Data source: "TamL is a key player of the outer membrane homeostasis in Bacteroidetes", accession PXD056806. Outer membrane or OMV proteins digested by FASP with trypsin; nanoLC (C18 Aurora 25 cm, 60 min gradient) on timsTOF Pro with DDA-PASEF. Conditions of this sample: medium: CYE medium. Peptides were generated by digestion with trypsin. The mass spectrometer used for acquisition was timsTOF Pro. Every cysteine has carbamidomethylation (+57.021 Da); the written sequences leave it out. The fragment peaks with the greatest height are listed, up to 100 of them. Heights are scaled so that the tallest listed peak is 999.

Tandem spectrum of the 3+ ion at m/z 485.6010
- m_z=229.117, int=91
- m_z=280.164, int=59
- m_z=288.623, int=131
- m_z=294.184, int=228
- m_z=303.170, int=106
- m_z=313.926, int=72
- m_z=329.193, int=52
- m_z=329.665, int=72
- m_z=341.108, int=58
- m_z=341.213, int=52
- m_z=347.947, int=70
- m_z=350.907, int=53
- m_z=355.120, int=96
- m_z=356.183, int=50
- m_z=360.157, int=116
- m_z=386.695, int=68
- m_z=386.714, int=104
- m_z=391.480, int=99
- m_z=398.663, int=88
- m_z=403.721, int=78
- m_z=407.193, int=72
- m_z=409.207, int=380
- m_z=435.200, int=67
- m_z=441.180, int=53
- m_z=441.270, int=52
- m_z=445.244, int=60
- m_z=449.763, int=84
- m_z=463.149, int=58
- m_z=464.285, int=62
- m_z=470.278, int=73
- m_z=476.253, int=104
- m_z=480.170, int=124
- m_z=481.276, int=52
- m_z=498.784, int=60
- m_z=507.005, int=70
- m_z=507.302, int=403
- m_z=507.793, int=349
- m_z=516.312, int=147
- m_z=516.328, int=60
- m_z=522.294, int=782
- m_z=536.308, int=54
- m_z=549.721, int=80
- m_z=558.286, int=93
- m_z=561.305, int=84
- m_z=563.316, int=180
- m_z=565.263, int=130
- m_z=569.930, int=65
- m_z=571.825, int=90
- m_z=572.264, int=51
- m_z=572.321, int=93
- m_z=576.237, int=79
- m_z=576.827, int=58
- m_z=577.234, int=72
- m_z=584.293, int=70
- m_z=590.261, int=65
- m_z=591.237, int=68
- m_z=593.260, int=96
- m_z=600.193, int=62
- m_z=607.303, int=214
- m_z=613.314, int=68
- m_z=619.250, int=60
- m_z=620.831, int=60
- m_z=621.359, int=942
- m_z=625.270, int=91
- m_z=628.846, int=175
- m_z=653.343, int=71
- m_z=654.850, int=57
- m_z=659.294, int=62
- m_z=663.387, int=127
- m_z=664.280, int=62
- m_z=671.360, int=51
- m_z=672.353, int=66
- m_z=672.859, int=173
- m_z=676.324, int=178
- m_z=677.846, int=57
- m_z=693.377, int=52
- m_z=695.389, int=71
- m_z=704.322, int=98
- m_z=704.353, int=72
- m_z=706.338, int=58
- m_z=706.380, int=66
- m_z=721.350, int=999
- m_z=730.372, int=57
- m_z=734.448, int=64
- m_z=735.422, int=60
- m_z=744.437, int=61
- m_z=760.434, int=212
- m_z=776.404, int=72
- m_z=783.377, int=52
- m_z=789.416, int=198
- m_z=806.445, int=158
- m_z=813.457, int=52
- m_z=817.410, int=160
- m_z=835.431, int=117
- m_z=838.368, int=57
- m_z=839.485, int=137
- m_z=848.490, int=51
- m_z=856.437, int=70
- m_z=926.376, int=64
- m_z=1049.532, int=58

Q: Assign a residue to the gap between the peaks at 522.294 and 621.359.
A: Measured gap 99.065 versus residue mass 99.068: a match to valine (V).

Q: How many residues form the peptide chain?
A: 12 residues in total.

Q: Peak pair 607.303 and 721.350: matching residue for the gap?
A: The match is asparagine (N): gap 114.047, residue mass 114.043.

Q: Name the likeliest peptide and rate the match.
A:
#1 IKSYDNIVIDFK (confident)

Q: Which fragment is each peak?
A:
y2	294.184
y3	409.207
internal-IVID	441.270
internal-SYDN	480.170
y4	522.294
b5	607.303
y5	621.359
b11^2	654.850
y11^2	671.360
b6-NH3	704.322
b6	721.350
y6	734.448
b7-NH3	817.410
y7	848.490

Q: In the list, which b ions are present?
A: b5, b6 and b11.

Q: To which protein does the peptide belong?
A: Outer membrane lipoprotein-sorting protein (SAMN05444388_106153, A0A1M5Q2X5), residues 52 to 63; it is shared, with other genes numbering 1.